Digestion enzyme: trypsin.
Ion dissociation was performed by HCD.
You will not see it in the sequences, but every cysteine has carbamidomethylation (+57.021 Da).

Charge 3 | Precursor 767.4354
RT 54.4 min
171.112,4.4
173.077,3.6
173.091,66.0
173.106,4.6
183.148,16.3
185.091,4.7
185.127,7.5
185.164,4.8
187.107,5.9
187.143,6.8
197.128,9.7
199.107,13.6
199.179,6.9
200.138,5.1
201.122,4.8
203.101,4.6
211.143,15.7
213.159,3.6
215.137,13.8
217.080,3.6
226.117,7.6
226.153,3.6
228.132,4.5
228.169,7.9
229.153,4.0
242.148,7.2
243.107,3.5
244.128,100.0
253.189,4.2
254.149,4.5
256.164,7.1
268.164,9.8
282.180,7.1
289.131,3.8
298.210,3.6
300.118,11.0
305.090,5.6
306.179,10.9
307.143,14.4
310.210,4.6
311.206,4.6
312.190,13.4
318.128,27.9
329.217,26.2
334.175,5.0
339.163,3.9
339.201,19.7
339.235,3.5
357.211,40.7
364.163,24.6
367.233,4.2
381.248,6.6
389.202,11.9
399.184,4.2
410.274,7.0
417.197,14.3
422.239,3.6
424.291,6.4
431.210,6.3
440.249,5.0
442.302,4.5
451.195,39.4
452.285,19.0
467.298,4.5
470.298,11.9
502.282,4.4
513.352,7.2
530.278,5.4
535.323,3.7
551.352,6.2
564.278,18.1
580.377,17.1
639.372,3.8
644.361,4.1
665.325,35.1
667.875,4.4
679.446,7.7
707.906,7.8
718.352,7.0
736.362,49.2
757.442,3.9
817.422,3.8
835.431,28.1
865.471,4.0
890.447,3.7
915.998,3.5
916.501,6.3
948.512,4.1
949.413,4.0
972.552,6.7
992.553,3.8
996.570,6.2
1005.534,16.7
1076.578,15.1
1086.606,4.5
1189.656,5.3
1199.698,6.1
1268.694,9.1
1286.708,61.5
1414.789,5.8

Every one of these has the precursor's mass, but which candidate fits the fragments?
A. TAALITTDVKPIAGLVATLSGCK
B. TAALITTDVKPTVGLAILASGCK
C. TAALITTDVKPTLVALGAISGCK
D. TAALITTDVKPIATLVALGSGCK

Final answer: A, TAALITTDVKPIAGLVATLSGCK.

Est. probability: 0.99
Peak assignments:
171.112: GL internal
173.091: b2
183.148: PI-CO internal
185.091: TT-H2O internal
185.127: AL internal
185.164: LV-CO internal
187.143: IT-CO internal
197.128: IT-H2O internal
201.122: LS internal
203.101: TT internal
211.143: PI internal
213.159: LV internal
215.137: IT internal
217.080: TD internal
226.117: b3-H2O
226.153: KP internal
228.169: VK internal
242.148: IAG internal
244.128: b3
256.164: AAL internal
282.180: PIA internal
289.131: y2-H2O
298.210: ALI internal
300.118: TTD-H2O internal
305.090: SGC internal
307.143: y2
318.128: TTD internal
329.217: a4
339.201: b4-H2O
339.235: KPI internal
357.211: b4
364.163: y3
410.274: KPIA internal
417.197: TTDV internal
431.210: ITTD internal
440.249: DVKP internal
442.302: a5
451.195: y4
452.285: b5-H2O
470.298: b5
530.278: y11-NH3++
551.352: PIAGLV internal
564.278: y5
639.372: b13-H2O++
665.325: y6
707.906: y14++
718.352: y7-H2O
736.362: y7
757.442: y15++
817.422: y8-H2O
835.431: y8
865.471: y17++
915.998: y18++
916.501: y18++ M+1
948.512: y9
996.570: b10-H2O
1005.534: y10
1076.578: y11
1189.656: y12
1268.694: y13-H2O
1286.708: y13